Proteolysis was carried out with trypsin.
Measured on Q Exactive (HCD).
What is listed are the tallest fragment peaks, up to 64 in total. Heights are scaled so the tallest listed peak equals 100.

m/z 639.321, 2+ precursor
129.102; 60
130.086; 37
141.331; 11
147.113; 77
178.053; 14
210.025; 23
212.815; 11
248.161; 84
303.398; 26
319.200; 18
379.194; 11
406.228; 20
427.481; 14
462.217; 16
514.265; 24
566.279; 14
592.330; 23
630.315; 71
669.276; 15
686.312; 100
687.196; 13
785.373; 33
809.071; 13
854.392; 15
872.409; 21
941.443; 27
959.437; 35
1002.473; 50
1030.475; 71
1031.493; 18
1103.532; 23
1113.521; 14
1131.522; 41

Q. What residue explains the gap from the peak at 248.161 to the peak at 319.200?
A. Peak-to-peak difference 71.039; matches alanine (A), residue mass 71.037.

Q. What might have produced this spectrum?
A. REVEGDVSSATK
P(correct): 99%

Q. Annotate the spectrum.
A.
y1-H2O	129.102
y1-NH3	130.086
y1	147.113
y2	248.161
y3	319.200
y4	406.228
b4	514.265
y6	592.330
precursor-H2O²⁺	630.315
b6-NH3	669.276
b6	686.312
b7	785.373
b8-H2O	854.392
b8	872.409
b9-H2O	941.443
b9	959.437
b10	1030.475
y11-H2O	1103.532
b11-H2O	1113.521
b11	1131.522

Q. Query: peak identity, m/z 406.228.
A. What appears at m/z 406.228 is y4, namely the last 4 residues (SATK), charge 1+.

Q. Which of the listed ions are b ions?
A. b4, b6, b7, b8, b9, b10 and b11.